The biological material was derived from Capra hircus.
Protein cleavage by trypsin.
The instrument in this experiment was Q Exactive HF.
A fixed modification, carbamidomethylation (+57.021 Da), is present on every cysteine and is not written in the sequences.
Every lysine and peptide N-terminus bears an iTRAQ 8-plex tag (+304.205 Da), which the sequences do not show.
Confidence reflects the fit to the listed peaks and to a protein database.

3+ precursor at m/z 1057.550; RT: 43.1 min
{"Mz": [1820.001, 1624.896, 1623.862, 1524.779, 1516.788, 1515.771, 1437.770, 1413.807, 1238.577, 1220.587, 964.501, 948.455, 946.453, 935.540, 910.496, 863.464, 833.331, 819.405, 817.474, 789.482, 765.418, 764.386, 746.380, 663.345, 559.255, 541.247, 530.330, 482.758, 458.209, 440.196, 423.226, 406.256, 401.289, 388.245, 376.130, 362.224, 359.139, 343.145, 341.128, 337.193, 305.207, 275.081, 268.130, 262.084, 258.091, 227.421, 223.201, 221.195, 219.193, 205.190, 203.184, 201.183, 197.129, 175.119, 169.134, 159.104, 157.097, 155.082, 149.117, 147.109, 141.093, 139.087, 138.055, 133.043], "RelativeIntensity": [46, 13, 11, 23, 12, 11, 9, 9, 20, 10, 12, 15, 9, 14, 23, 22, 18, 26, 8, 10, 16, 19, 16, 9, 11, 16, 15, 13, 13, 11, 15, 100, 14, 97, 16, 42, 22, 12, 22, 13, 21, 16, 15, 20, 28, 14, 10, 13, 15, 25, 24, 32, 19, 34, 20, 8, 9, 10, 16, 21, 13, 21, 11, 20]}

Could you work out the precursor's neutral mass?
First m/z − 1.00728, then × 3: 3169.628 Da.

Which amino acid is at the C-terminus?
Residue: arginine (R).

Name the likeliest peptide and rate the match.
TPCTVTCNIPVVSGKECEEIIR - very strong, 99%

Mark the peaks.
- 133.04: imm(C(cam))
- 175.12: y1
- 341.13: internal-PCT-18
- 359.14: internal-PCT
- 376.13: internal-TCN
- 401.29: y3
- 406.26: b1
- 458.21: internal-PCTV
- 530.33: y4
- 559.26: internal-PCTVT
- 663.35: b3
- 746.38: b4-18
- 764.39: b4
- 819.41: y6
- 863.46: b5
- 910.50: y13(2+)
- 948.46: y7
- 964.50: b6
- 1220.59: b8-18
- 1238.58: b8
- 1437.77: y9
- 1524.78: y10
- 1623.86: y11
- 1820.00: y13

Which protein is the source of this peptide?
Fibrinogen beta chain (FGB, A0A452ENA3), residues 228 to 249.

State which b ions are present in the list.
b1, b3, b4, b5, b6 and b8.

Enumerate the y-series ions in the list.
y1, y3, y4, y6, y7, y9, y10, y11 and y13.

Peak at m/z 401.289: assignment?
The peak at m/z 401.289 is assigned to y3, which represents the last 3 residues (IIR), charge 1+.